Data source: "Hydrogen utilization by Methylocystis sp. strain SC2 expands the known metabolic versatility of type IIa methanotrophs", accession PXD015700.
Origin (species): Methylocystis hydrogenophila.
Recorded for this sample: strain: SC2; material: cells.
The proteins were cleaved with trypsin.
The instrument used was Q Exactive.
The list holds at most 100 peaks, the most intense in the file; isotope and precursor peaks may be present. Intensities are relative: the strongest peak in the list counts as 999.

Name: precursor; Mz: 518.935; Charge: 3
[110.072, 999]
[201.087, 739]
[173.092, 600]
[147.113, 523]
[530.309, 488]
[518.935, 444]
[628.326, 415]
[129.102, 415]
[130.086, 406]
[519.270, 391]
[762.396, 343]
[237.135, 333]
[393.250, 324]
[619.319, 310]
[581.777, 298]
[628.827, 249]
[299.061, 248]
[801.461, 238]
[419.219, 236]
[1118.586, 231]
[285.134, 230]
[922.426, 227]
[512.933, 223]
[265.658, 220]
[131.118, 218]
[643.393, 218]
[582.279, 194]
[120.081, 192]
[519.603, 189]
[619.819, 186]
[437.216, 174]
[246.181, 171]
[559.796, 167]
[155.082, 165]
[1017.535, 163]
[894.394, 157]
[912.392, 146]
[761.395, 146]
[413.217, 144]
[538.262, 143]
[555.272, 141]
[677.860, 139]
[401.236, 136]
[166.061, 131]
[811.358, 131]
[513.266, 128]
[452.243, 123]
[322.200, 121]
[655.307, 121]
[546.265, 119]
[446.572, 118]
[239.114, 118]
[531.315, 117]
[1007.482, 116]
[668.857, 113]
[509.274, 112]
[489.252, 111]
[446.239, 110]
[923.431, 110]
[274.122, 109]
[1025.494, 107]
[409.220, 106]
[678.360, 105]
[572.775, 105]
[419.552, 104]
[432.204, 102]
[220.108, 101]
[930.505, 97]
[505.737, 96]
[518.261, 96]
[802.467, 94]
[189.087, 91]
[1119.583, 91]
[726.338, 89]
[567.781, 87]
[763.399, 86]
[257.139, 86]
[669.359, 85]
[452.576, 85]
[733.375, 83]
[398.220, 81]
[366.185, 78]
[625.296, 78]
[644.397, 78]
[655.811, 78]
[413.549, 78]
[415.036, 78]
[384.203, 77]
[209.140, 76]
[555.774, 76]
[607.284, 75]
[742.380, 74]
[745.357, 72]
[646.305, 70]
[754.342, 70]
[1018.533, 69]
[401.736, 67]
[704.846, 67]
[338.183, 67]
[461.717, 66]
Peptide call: AEVHTSEGTLHFVK
Match probability: 99%
Molecular formula: C69H107N19O22
Explained intensity: 80%
Neutral mass: 1553.783 Da
Residues the ladder does not order: none
Fragment assignments: y1 (147.113) | y2 (246.181) | y3 (393.250) | y4 (530.309) | y4^2+ (265.658) | y5 (643.393) | y5^2+ (322.200) | y7 (801.461) | y7^2+ (401.236) | y8 (930.505) | y9 (1017.535) | y9^2+ (509.274) | y10 (1118.586) | y10^2+ (559.796) | y11^2+ (628.326) | y11^3+ (419.219) | y12^2+ (677.860) | y12^3+ (452.243) | y13^2+ (742.380) | b2 (201.087) | b4 (437.216) | b5 (538.262) | b6 (625.296) | b7 (754.342) | b8 (811.358) | b10 (1025.494) | b11^2+ (581.777) | b12^2+ (655.307) | b13^2+ (704.846) | y1-18 (129.102) | y1-17 (130.086) | y11-18^2+ (619.319) | y12-18^2+ (668.857) | y13-18^2+ (733.375) | b6-18 (607.284) | b9-18 (894.394) | b10-18 (1007.482) | b11-18^2+ (572.775) | b12-18^2+ (646.305) | a2 (173.092) | a4 (409.220) | a7 (726.338) | precursor-18^3+ (512.933) | precursor^3+ (518.935) | internal TS (189.087) | internal VH-28 (209.140) | internal VH (237.135) | internal HT (239.114) | internal HF-28 (257.139) | internal HF (285.134) | internal VHT (338.183) | internal HFV (384.203) | internal LHF (398.220) | imm(H) (110.072) | imm(F) (120.081) | y7^2+ 13C (401.736) | y11^3+ 13C (419.552) | y12^3+ 13C (452.576) | precursor-18^3+ 13C (513.266) | precursor^3+ 13C (519.270) | precursor^3+ 13C2 (519.603) | y4 13C (531.315) | b11^2+ 13C (582.279) | y11-18^2+ 13C (619.819) | y11^2+ 13C (628.827) | y5 13C (644.397) | b12^2+ 13C (655.811) | y12-18^2+ 13C (669.359) | y12^2+ 13C (678.360) | y7 13C (802.467) | y9 13C (1018.533) | y10 13C (1119.583)